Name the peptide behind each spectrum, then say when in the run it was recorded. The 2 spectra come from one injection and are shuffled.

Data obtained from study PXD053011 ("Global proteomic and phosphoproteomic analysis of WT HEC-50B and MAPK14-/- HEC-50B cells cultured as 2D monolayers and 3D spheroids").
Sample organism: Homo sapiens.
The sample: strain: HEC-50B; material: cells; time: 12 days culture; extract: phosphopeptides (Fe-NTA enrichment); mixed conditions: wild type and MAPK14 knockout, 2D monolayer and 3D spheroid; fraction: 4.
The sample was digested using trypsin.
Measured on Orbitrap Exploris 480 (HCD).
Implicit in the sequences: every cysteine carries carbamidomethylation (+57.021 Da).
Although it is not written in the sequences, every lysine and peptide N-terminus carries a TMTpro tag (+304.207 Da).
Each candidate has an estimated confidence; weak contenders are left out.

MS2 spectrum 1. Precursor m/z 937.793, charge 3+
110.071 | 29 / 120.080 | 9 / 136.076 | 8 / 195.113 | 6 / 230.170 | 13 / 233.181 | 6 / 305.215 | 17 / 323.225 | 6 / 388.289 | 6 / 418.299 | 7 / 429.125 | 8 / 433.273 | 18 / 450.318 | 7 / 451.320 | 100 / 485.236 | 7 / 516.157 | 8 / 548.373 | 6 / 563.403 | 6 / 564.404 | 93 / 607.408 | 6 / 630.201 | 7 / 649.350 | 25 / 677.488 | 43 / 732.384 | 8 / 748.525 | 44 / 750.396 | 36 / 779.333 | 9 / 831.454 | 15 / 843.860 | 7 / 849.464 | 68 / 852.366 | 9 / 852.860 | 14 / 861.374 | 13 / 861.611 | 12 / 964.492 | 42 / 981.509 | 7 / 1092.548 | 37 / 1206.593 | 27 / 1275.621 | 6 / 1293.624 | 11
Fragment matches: 451.320 -> y1; 564.404 -> y2; 849.464 -> b5; 748.525 -> y4; 677.488 -> y3; 964.492 -> b6; 1092.548 -> b7; 750.396 -> b4; 1206.593 -> b8; 649.350 -> b3; 433.273 -> b1; 305.215 -> whole tag; 831.454 -> b5-H2O; 861.611 -> y5; 1293.624 -> b9; 732.384 -> b4-H2O; 1275.621 -> b9-H2O
Proposed sequence: QSETVDQNSDS(+79.97)DEMLAILK (0.90); or QSETVDQNS(+79.97)DSDEMLAILK (0.10)
Positional isomers that this scan does not fully resolve.
RT: 73.3 min

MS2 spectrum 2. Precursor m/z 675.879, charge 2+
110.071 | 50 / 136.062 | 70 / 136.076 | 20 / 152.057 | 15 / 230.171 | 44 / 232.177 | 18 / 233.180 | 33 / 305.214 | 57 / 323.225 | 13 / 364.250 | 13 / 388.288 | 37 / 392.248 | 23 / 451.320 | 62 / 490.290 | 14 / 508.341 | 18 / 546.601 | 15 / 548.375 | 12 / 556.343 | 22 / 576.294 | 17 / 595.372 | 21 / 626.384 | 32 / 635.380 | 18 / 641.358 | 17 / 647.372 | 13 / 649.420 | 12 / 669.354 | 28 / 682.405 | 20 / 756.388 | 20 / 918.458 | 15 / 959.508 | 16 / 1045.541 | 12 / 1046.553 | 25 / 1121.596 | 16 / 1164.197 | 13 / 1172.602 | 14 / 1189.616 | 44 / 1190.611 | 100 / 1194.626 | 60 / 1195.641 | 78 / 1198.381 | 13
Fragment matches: 451.320 -> y1; 305.214 -> whole tag; 669.354 -> b4; 392.248 -> b1; 595.372 -> y3; 756.388 -> b5; 136.076 -> imm Y; 682.405 -> y4; 508.341 -> y2; 641.358 -> a4; 959.508 -> y7; 364.250 -> a1
Proposed sequence: SGGYSSGK (0.99)
RT: 28.7 min